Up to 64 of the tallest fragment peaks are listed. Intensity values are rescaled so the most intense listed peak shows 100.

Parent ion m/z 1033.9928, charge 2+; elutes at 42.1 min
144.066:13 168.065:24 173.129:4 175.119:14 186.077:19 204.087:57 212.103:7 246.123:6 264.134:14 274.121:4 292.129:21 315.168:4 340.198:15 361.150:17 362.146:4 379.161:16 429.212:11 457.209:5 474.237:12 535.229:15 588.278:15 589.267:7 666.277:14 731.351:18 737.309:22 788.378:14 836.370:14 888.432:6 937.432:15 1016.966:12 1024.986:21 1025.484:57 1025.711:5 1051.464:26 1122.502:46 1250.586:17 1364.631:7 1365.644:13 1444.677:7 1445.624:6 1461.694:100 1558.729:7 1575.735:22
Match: QYSINPNKANTVAMAC[Carbamidomethyl]ER
How sure: 99%
Other possibilities: none close
PTMs: carbamidomethylation on C16
Mass error: +1.8 ppm
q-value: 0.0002
Protein match: NTR domain-containing protein (DPMN_172131, A0A9D4E2J1)
Order taken from the database: Q1-Y2, A15-E17
Identified fragments: 175.12 is y1, 212.10 is internal NP, 264.13 is a2, 274.12 is b2-H2O, 292.13 is b2, 315.17 is internal SIN, 340.20 is internal PNK, 361.15 is b3-H2O, 379.16 is b3, 474.24 is b4-H2O, 535.23 is y4, 588.28 is b5-H2O, 589.27 is b5-NH3, 666.28 is y5, 731.35 is y13 2+, 737.31 is y6, 788.38 is y14 2+, 836.37 is y7, 888.43 is y16 2+, 937.43 is y8, 1024.99 is precursor-H2O 2+, 1025.48 is precursor-NH3 2+, 1051.46 is y9, 1122.50 is y10, 1250.59 is y11, 1364.63 is y12, 1444.68 is y13-NH3, 1461.69 is y13, 1575.74 is y14

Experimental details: The sample was prepared from Dreissena polymorpha. enzyme=trypsin. MS/MS acquired on Q Exactive HF.